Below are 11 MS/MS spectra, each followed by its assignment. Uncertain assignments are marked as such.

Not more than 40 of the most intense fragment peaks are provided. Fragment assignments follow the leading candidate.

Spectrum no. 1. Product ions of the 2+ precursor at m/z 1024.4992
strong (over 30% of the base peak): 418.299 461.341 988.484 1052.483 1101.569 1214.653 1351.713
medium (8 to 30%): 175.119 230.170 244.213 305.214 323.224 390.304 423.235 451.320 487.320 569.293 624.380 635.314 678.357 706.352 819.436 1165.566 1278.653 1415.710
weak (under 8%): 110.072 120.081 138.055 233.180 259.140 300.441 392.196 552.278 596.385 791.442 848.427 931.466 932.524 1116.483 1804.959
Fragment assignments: none made
Candidate sequences: no confident match
Precursor neutral mass: 2046.984 Da

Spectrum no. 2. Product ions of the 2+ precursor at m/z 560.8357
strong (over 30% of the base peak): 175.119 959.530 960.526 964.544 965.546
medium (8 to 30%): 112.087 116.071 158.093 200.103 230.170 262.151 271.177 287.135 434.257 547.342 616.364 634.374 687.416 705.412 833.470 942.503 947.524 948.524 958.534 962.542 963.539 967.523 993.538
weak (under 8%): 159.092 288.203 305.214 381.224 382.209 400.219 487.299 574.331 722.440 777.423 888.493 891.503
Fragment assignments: {"y1 +R": 175.119, "y2 +I": 288.203, "y4 +AQ": 487.299, "y5 +S": 574.331, "y6 +I": 687.416, "b1 +[TMTpro]-E": 434.257, "b2 +I": 547.342, "b3 +S": 634.374, "b4 +A": 705.412, "b5 +Q": 833.470, "y1-17": 158.093, "y2-17": 271.177, "b3-18": 616.364, "int(SAQ)": 287.135, "int(ISAQ)": 400.219, "imm. R-17": 112.087, "whole tag": 305.214}
Candidate sequences: {"[TMTpro]-EISAQIR": "fair, 75%", "[TMTpro]-ELSAQIR": "speculative, 15%"}
The I/L forms fit the peaks equally well.
Precursor neutral mass: 1119.657 Da

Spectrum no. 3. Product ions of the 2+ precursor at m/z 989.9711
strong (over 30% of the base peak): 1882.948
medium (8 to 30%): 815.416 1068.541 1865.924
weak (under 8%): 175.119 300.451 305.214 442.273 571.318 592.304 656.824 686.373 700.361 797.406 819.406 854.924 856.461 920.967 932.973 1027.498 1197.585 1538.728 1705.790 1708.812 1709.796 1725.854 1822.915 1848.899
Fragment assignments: none made
Candidate sequences: none found
Precursor neutral mass: 1977.928 Da

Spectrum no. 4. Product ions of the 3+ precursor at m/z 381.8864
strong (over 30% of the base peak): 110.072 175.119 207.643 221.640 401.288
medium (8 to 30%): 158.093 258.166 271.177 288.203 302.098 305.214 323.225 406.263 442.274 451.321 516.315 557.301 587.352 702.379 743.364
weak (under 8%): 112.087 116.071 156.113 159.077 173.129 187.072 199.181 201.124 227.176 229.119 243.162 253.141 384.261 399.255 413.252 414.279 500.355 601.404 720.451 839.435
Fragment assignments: {"y1 +R": 175.119, "y2 +L": 288.203, "y3 +L": 401.288, "y5 +GE": 587.352, "y6 +D": 702.379, "b1 +[TMTpro]-H": 442.274, "b1^2+": 221.640, "b2 +D": 557.301, "b4 +GE": 743.364, "y1-17": 158.093, "y2-17": 271.177, "y3-17": 384.261, "a1": 414.279, "int(GE-28)": 159.077, "int(GE)": 187.072, "int(LL-28)": 199.181, "int(LL)": 227.176, "int(DGE)": 302.098, "imm. H": 110.072, "imm. R-17": 112.087, "whole tag": 305.214}
Candidate sequences: {"[TMTpro]-HDGELLR": "fair, 75%", "none of these": "speculative, 25%"}
Precursor neutral mass: 1142.637 Da

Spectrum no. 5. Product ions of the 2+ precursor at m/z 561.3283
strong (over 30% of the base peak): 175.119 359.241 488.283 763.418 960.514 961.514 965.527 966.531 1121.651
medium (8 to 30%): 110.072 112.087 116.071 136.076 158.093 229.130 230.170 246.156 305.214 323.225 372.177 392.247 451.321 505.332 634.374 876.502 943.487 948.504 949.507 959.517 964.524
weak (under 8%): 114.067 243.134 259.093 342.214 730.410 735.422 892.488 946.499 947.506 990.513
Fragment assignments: {"y1 +R": 175.119, "y2 +A": 246.156, "y3 +L": 359.241, "y4 +E": 488.283, "y6 +IE": 730.410, "b1 +[TMTpro]-S": 392.247, "b2 +I": 505.332, "b3 +E": 634.374, "b4 +E": 763.418, "b5 +L": 876.502, "y1-17": 158.093, "y2-17": 229.130, "y3-17": 342.214, "a4": 735.422, "prec": 1121.651, "int(IEE)": 372.177, "imm. R-17": 112.087, "whole tag": 305.214}
Candidate sequences: {"[TMTpro]-SIEELAR": "good, 90%"}
Backbone bonds with an ion: 6 of 6 | Precursor neutral mass: 1120.642 Da

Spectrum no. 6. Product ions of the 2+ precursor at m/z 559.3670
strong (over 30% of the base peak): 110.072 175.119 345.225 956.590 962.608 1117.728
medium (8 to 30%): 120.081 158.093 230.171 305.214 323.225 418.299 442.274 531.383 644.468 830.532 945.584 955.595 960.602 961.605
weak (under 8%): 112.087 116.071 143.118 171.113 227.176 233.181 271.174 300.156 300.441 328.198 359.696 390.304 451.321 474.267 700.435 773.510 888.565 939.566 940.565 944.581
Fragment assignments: {"y1 +R": 175.119, "y3 +GI": 345.225, "y4 +E": 474.267, "y6 +II": 700.435, "b1 +[TMTpro]-L": 418.299, "b2 +I": 531.383, "b3 +I": 644.468, "b4 +E": 773.510, "b5 +G": 830.532, "y1-17": 158.093, "y2-17": 271.174, "y3-17": 328.198, "a1": 390.304, "prec": 1117.728, "int(IEG)": 300.156, "imm. R-17": 112.087, "whole tag": 305.214}
Candidate sequences: {"[TMTpro]-LIIEGIR": "fair, 80%", "[TMTpro]-LLIEGLR": "speculative, 10%", "none of these": "speculative, 10%"}
The I/L forms fit the peaks equally well.
Precursor neutral mass: 1116.719 Da

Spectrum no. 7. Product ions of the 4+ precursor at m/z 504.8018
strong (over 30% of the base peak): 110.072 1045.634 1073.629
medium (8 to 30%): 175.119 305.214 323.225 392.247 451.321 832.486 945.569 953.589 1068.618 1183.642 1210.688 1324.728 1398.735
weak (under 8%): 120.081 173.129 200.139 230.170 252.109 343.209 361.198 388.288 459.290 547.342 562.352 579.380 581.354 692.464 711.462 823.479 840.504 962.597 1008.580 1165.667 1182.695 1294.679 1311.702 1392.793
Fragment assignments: {"y1 +K[TMTpro]": 451.321, "y2 +Q": 579.380, "y3 +L": 692.464, "b4": 832.486, "b5 +L": 945.569, "b6 +Q": 1073.629, "b7 +H": 1210.688, "b8 +N": 1324.728, "y2-17": 562.352, "a6": 1045.634, "a7": 1182.695, "int(HN)": 252.109, "imm. H": 110.072, "whole tag": 305.214}
Candidate sequences: {"[TMTpro]-RIEELQHNLQK[TMTpro]": "good, 95%"}
Backbone bonds with an ion: 7 of 10 | Precursor neutral mass: 2015.178 Da

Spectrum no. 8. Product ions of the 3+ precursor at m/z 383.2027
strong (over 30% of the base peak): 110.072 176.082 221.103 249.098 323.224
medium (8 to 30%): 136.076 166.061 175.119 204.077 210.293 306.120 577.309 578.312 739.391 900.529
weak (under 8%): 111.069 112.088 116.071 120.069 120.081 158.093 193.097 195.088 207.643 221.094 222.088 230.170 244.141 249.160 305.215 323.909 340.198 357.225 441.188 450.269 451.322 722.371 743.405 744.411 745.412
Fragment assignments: none made
Candidate sequences: unidentified
Precursor neutral mass: 1146.586 Da

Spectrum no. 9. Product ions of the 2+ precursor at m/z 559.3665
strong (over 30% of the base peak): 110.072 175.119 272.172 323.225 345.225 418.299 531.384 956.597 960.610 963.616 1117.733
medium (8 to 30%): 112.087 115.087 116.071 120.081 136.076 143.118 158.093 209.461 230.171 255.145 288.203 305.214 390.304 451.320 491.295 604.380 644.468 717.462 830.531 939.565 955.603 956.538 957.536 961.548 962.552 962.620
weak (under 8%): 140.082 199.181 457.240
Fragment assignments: {"y1 +R": 175.119, "y2 +I": 288.203, "y3 +G": 345.225, "b1 +[TMTpro]-L": 418.299, "b2 +I": 531.384, "b3 +I": 644.468, "b5 +EG": 830.531, "y1-17": 158.093, "y4-17": 457.240, "a1": 390.304, "prec": 1117.733, "imm. R-17": 112.087, "whole tag": 305.214}
Candidate sequences: {"[TMTpro]-LIIEGIR": "fair, 75%", "[TMTpro]-LLIEGLR": "speculative, 10%", "none of these": "speculative, 15%"}
The I/L forms fit the peaks equally well.
Precursor neutral mass: 1116.718 Da

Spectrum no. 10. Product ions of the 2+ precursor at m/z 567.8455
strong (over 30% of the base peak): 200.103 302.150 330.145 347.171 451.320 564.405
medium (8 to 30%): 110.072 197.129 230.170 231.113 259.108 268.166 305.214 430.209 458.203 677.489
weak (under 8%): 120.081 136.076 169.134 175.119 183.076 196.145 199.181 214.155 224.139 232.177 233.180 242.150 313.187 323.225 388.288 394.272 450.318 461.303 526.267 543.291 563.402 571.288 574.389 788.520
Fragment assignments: none made
Candidate sequences: not identified
Precursor neutral mass: 1133.676 Da

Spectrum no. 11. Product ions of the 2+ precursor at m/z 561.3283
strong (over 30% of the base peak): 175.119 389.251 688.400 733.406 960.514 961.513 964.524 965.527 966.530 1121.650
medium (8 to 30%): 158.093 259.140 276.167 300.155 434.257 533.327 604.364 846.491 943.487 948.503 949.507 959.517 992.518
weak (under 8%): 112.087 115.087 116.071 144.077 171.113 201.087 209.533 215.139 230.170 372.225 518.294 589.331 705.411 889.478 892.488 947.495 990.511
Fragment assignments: {"y1 +R": 175.119, "y2 +T": 276.167, "y3 +L": 389.251, "y4 +E": 518.294, "y5 +A": 589.331, "y6 +V": 688.400, "b1 +[TMTpro]-E": 434.257, "b2 +V": 533.327, "b3 +A": 604.364, "b4 +E": 733.406, "b5 +L": 846.491, "y1-17": 158.093, "y2-17": 259.140, "y3-17": 372.225, "a4": 705.411, "prec": 1121.650, "int(VAE)": 300.155, "imm. R-17": 112.087}
Candidate sequences: {"[TMTpro]-EVAELTR": "good, 90%"}
Backbone bonds with an ion: 6 of 6 | Precursor neutral mass: 1120.642 Da

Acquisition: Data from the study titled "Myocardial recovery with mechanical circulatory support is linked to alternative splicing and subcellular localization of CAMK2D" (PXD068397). Species sampled: Homo sapiens. Protease for the digest: trypsin. Run on Q Exactive HF-X. The software merged each recognised isotope cluster into one peak at charge 1.